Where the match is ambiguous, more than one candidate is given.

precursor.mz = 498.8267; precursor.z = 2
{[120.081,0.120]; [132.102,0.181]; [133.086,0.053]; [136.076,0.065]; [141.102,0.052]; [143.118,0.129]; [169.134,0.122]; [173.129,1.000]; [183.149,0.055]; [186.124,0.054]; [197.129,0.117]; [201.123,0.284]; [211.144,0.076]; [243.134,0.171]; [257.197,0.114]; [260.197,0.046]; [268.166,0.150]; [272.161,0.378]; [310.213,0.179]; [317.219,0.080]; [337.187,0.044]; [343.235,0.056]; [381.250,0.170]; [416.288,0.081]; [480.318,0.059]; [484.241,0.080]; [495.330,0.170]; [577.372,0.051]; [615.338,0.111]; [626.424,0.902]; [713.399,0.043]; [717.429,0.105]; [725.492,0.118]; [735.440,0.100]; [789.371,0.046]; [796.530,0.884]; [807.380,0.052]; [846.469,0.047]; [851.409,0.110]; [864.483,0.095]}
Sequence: TVAVPLVGKL
Match probability: 0.99
Mods: none; Elemental formula: C47H85N11O12; Calculated mass: 995.6379 Da; Mass error: +0.9 ppm; Matched intensity: 70%; Backbone bonds with an ion: 7 of 9; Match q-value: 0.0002; Protein match: Derlin-1 (DERL1, Q9BUN8); Protein positions: 22-31; Organism: Homo sapiens; Observed mass: 995.639 Da
Annotated peaks: 132.102 [y1], 169.134 [int VP-CO], 173.129 [a2], 183.149 [int PL-CO], 186.124 [int GK], 197.129 [int VP], 201.123 [b2], 211.144 [int PL], 260.197 [y2], 272.161 [b3], 310.213 [int VPL], 317.219 [y3], 416.288 [y4], 495.330 [int PLVGK], 626.424 [y6], 725.492 [y7], 796.530 [y8]
Likely interfering peptide: APVLPVGTEL (2+, m/z 498.29): 268.166 [b3], 381.250 [b4], 577.372 [b6], 615.338 [y6], 735.440 [b8], 864.483 [b9]

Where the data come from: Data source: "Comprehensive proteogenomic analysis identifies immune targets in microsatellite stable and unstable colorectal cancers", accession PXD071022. The biological source of the sample is Homo sapiens. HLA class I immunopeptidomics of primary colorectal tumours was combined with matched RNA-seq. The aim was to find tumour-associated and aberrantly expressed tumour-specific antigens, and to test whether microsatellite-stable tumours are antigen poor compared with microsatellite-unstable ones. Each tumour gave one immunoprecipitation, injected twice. The sample: material: primary tumor tissue (colon); clinical group: gastrointestinal stromal tumor; extract: HLA class I peptides (W6/32 immunoprecipitation). Digestion protocol: none (no protease). Instrument = Orbitrap Ascend.